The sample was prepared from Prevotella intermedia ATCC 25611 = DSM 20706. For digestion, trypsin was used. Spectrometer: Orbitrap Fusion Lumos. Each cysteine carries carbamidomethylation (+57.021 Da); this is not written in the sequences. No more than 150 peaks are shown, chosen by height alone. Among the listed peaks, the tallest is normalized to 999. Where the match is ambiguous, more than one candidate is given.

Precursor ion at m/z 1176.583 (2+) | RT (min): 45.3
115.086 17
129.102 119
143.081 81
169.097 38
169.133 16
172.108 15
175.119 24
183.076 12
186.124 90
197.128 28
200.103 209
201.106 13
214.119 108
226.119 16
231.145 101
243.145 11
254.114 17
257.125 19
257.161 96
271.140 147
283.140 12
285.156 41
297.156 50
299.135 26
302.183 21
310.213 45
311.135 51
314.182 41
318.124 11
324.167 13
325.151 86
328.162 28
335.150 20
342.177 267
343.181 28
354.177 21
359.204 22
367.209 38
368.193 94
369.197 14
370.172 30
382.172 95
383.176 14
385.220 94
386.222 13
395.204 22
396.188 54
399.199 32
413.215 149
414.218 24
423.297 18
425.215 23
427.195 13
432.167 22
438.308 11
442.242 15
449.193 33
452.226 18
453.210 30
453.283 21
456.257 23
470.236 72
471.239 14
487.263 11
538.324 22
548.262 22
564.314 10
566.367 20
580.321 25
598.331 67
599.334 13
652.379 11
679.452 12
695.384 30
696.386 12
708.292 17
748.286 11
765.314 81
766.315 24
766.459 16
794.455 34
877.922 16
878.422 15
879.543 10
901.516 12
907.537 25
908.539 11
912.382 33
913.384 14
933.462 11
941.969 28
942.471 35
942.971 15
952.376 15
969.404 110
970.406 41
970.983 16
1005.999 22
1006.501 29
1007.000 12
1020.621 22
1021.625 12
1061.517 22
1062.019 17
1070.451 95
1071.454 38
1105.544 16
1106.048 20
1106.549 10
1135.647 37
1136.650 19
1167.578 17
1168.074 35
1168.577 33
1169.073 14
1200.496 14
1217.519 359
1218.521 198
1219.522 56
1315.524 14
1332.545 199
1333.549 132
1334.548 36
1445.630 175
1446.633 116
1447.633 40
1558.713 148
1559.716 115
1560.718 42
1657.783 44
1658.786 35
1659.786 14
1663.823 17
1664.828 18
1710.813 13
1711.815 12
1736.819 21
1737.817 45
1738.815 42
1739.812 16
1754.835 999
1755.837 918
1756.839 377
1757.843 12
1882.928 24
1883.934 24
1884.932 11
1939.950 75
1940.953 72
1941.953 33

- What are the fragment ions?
  115.086 → a2+
143.081 → b2+
169.133 → internal PV-CO
172.108 → internal AQ-CO
175.119 → y1+
186.124 → a3+
197.128 → internal PV
200.103 → internal AQ
201.106 → internal AQ M+1
214.119 → b3+
257.125 → internal QAG
257.161 → internal AGK
271.140 → internal AAQ
310.213 → internal PVL
314.182 → a4+
318.124 → y2-NH3+
324.167 → b4-H2O+
325.151 → b4-NH3+
328.162 → internal AQAG
335.150 → y2+
342.177 → b4+
343.181 → b4+ M+1
385.220 → a5+
386.222 → a5+ M+1
395.204 → b5-H2O+
396.188 → b5-NH3+
413.215 → b5+
414.218 → b5+ M+1
423.297 → internal PVLL
432.167 → y3-NH3+
438.308 → internal KPVL
442.242 → a6+
449.193 → y3+
452.226 → b6-H2O+
453.210 → b6-NH3+
470.236 → b6+
471.239 → b6+ M+1
538.324 → internal PVLLD
548.262 → y4+
580.321 → b7-H2O+
598.331 → b7+
599.334 → b7+ M+1
695.384 → b8+
696.386 → b8+ M+1
708.292 → y5+
748.286 → y6-NH3+
765.314 → y6+
766.315 → y6+ M+1
766.459 → a9+
794.455 → b9+
877.922 → y15++
878.422 → y15++ M+1
879.543 → a10+
907.537 → b10+
908.539 → b10+ M+1
912.382 → y7+
913.384 → y7+ M+1
933.462 → y16-NH3++
941.969 → y16++
942.471 → y16++ M+1
942.971 → y16++ M+2
952.376 → y8-NH3+
969.404 → y8+
970.406 → y8+ M+1
1005.999 → y18++
1006.501 → y18++ M+1
1007.000 → y18++ M+2
1020.621 → b11+
1021.625 → b11+ M+1
1061.517 → y19-NH3++
1062.019 → y19-NH3++ M+1
1070.451 → y9+
1071.454 → y9+ M+1
1105.544 → y20++
1106.048 → y20++ M+1
1106.549 → y20++ M+2
1135.647 → b12+
1136.650 → b12+ M+1
1167.578 → prec-H2O++
1168.074 → prec-NH3++
1168.577 → prec-NH3++ M+1
1169.073 → prec-NH3++ M+2
1200.496 → y10-NH3+
1217.519 → y10+
1218.521 → y10+ M+1
1219.522 → y10+ M+2
1315.524 → y11-NH3+
1332.545 → y11+
1333.549 → y11+ M+1
1334.548 → y11+ M+2
1445.630 → y12+
1446.633 → y12+ M+1
1447.633 → y12+ M+2
1558.713 → y13+
1559.716 → y13+ M+1
1560.718 → y13+ M+2
1657.783 → y14+
1658.786 → y14+ M+1
1659.786 → y14+ M+2
1736.819 → y15-H2O+
1737.817 → y15-NH3+
1738.815 → y15-NH3+ M+1
1739.812 → y15-NH3+ M+2
1754.835 → y15+
1755.837 → y15+ M+1
1756.839 → y15+ M+2
1757.843 → y15+ M+3
1882.928 → y16+
1883.934 → y16+ M+1
1884.932 → y16+ M+2
1939.950 → y17+
1940.953 → y17+ M+1
1941.953 → y17+ M+2

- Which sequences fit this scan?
  AAAQAGKPVLLDFTGFGCVNCR
Reliability: 99%

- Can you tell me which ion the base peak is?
  The peak at m/z 1754.835 is the ion y15+, which here means the last 15 residues (PVLLDFTGFGCVNCR), charge 1+.

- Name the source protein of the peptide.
  Thiol:disulfide interchange protein DsbD (PIOMA14_I_1931, A0A0T7AN77), residues 573 to 594; it is shared, with other genes numbering 12.